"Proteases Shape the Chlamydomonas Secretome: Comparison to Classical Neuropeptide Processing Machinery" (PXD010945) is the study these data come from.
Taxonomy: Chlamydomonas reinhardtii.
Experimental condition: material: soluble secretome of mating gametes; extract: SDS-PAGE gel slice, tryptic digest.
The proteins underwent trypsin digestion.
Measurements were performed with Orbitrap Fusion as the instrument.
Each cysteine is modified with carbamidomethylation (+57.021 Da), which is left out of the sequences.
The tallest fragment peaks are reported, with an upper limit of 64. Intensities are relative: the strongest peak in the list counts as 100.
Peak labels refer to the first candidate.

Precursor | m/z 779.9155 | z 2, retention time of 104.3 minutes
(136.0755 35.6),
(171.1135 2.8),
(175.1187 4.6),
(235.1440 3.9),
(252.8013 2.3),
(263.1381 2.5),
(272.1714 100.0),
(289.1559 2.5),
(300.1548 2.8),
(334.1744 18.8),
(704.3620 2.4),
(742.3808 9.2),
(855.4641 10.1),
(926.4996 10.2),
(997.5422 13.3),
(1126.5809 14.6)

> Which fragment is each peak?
[(136.0755, "imm. Y"), (171.1135, "b(2)"), (175.1187, "y(1)"), (235.1440, "internal YV-CO"), (263.1381, "internal YV"), (272.1714, "y(2)"), (300.1548, "internal VEA"), (334.1744, "b(3)"), (704.3620, "b(7)"), (742.3808, "y(6)"), (855.4641, "y(7)"), (926.4996, "y(8)"), (997.5422, "y(9)"), (1126.5809, "y(10)")]

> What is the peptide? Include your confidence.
{"GLYVEAALQQVDPR": "firm, 99%"}

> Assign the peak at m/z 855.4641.
The signal at m/z 855.4641 is annotated y(7): the last 7 residues (LQQVDPR), charge 1+.

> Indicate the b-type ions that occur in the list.
b2, b3 and b7.

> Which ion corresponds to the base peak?
m/z 272.1714, ion y(2), the last 2 residues (PR), charge 1+.

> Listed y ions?
y1, y2, y6, y7, y8, y9 and y10.